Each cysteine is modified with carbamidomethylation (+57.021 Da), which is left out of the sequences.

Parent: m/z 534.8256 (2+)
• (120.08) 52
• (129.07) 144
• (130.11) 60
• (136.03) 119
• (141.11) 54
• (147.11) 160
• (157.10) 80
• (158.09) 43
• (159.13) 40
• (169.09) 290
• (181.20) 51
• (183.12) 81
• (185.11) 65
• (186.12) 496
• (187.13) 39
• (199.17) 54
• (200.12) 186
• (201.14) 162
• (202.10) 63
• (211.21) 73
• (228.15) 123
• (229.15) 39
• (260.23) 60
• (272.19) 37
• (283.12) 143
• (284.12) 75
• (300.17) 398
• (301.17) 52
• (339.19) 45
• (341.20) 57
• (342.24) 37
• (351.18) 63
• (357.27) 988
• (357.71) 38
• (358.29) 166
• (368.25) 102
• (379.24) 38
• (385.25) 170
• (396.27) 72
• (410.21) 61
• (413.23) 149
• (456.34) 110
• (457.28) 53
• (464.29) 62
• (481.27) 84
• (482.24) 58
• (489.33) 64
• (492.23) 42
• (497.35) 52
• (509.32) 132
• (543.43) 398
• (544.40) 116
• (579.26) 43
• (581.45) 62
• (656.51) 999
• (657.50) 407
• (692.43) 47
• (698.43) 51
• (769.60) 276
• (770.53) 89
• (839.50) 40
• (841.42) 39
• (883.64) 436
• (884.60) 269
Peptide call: GQNIISVPIK, secure, 99%
Matched intensity: 69%; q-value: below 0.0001; Protein match: Prephenate dehydrogenase (Nmar_0545, A9A228); Location: 123-132; Order not fixed by the main ion series: G1-Q2
Annotated peaks: y6 = 656.51; y3 = 357.27; b2 = 186.12; y8 = 883.64; y6 M+1 = 657.50; y5 = 543.43; b3 = 300.17; b2-NH3 = 169.09; y7 = 769.60; y8 M+1 = 884.60; a4 or y7²⁺ = 385.25; y1 = 147.11; b4 = 413.23; y1-H2O = 129.07; b3-NH3 = 283.12; b5-NH3 = 509.32; y5 M+1 = 544.40; y4 = 456.34; y7 M+1 = 770.53; b4-NH3 = 396.27; y2 = 260.23; y3-H2O = 339.19

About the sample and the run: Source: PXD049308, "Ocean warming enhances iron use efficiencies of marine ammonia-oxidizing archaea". The sample was obtained from Nitrosopumilus maritimus SCM1. Recorded for this sample: strain: SCM1; material: whole cells; medium: trace metal clean medium with 1 mM ammonia. The protein sample was treated with trypsin for digestion. Spectra from Orbitrap Fusion. Fragment m/z values are accurate only to about 0.5.